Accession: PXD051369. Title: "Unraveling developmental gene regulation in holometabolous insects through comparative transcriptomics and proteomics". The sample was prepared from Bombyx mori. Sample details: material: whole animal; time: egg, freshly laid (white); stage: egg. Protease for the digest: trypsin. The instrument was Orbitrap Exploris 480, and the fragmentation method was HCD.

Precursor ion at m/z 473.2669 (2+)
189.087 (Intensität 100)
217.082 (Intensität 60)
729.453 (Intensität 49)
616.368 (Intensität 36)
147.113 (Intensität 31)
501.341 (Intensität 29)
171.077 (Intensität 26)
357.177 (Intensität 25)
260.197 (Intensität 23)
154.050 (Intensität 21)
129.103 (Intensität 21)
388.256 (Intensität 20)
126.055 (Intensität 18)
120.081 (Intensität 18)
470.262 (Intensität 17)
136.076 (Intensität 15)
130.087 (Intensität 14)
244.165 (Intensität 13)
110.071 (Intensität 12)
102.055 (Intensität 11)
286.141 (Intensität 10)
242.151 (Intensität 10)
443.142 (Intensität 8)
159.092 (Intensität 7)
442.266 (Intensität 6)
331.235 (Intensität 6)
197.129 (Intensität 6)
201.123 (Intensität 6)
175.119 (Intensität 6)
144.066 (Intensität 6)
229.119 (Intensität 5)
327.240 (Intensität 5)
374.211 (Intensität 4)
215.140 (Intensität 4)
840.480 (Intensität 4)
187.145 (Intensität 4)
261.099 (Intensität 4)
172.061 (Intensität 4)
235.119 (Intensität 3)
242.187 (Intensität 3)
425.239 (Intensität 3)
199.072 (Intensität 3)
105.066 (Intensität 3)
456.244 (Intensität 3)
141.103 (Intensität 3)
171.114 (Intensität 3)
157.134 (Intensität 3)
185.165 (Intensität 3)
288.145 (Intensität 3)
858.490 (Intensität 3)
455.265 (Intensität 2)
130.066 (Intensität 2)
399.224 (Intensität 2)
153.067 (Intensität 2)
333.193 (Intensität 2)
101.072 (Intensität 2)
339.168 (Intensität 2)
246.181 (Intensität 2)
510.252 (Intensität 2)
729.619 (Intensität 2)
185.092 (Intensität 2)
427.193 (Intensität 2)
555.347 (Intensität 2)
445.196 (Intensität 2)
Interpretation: SELDLGAIK
Certainty: firm, 99%
Other candidates: none close
Molecular formula: C41H72N10O15
Monoisotopic mass: 944.5179 Da
Mass error: +1.5 ppm
From protein: Annexin (778459, A0A8R2CA47)
Species: Bombyx mori
Fragment annotation:
189.087 → a2
217.082 → b2
729.453 → y7
616.368 → y6
147.113 → y1
501.341 → y5
357.177 → internal DLGA
260.197 → y2
129.103 → y1-H2O
388.256 → y4
130.087 → y1-NH3
102.055 → immonium E
286.141 → internal DLG
242.151 → internal LGA
331.235 → y3
201.123 → internal LD-CO
229.119 → internal LD
840.480 → y8-H2O
242.187 → y2-H2O
199.072 → b2-H2O
171.114 → internal LG
858.490 → y8
399.224 → internal LDLG
445.196 → b4